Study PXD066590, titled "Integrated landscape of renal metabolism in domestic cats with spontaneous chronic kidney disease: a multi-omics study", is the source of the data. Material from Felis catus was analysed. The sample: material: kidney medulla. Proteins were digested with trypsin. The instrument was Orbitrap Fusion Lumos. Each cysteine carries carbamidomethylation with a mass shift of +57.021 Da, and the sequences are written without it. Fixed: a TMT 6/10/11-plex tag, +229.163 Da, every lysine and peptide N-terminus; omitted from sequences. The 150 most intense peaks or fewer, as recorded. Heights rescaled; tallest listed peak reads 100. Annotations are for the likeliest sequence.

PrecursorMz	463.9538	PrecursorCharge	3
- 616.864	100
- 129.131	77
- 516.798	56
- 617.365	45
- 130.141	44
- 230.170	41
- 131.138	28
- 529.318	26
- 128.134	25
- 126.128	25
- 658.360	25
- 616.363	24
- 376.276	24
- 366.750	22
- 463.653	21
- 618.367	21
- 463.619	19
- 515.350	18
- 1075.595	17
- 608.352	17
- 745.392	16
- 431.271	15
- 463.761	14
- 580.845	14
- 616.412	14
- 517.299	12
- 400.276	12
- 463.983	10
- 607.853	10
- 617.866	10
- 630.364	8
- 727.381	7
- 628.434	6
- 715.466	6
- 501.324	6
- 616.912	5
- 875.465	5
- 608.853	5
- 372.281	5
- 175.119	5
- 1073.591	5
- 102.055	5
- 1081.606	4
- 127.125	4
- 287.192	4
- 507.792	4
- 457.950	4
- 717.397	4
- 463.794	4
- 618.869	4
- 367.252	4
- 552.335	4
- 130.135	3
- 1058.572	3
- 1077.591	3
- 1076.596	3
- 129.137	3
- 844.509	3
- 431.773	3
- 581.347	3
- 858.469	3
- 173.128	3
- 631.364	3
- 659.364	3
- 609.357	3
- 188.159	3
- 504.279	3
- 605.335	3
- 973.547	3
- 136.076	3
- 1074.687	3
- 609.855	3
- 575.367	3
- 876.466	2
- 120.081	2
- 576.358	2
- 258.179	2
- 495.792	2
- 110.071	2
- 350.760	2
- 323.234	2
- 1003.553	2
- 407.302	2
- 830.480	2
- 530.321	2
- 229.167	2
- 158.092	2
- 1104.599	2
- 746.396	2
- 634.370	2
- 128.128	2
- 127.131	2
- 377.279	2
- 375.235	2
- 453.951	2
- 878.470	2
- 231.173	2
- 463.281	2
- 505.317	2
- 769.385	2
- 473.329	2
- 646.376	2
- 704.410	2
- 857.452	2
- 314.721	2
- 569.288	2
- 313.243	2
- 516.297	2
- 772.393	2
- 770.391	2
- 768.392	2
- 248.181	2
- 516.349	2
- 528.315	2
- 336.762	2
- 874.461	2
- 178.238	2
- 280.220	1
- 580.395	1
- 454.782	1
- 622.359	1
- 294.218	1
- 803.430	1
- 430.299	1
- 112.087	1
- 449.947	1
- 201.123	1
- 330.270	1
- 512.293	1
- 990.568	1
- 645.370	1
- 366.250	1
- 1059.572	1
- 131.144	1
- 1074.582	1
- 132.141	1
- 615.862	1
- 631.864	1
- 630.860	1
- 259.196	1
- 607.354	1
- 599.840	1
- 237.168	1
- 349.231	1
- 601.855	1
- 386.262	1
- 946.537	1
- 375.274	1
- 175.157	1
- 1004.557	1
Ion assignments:
| m/z | ion |
|---|---|
| 102.06 | imm. E |
| 112.09 | imm. R-17 |
| 126.13 | tag reporter |
| 127.13 | tag reporter |
| 127.13 | tag reporter |
| 128.13 | tag reporter |
| 128.13 | tag reporter |
| 129.13 | tag reporter |
| 129.14 | tag reporter |
| 130.14 | tag reporter |
| 130.14 | tag reporter |
| 131.14 | tag reporter |
| 131.14 | tag reporter |
| 132.14 | tag reporter M+1 |
| 230.17 | cleaved tag |
| 231.17 | cleaved tag M+1 |
| 258.18 | y2-17^2 |
| 259.20 | a1 |
| 287.19 | b1 |
| 314.72 | y3-17^2 |
| 323.23 | y3^2 |
| 366.75 | y4^2 |
| 367.25 | y4^2 M+1 |
| 372.28 | a2 |
| 376.28 | y1 |
| 377.28 | y1 M+1 |
| 400.28 | b2 |
| 431.27 | y5^2 |
| 431.77 | y5^2 M+1 |
| 457.95 | precursor-18^3 |
| 495.79 | y6^2 |
| 501.32 | a3 |
| 507.79 | b7^2 |
| 515.35 | y2-17 |
| 516.35 | y2-17 M+1 |
| 529.32 | b3 |
| 530.32 | b3 M+1 |
| 552.34 | y7^2 |
| 628.43 | y3-17 |
| 630.36 | a4 |
| 631.36 | a4 M+1 |
| 658.36 | b4 |
| 659.36 | b4 M+1 |
| 715.47 | y4-17 |
| 717.40 | a5 |
| 727.38 | b5-18 |
| 745.39 | b5 |
| 746.40 | b5 M+1 |
| 830.48 | a6 |
| 844.51 | y5-17 |
| 858.47 | b6 |
| 973.55 | y6-17 |
| 990.57 | y6 |
Interpretation: GIEESLRK - 99%
Calculated mass: 1388.8393 Da
Error: +0.2 ppm
Intensity explained: 48%
Backbone bonds with an ion: 7 of 7
From protein: 3-hydroxyacyl-CoA dehydrogenase (HADH, A0ABI7YAW0)
Precursor neutral mass: 1388.840 Da
Order not fixed by the main ion series: none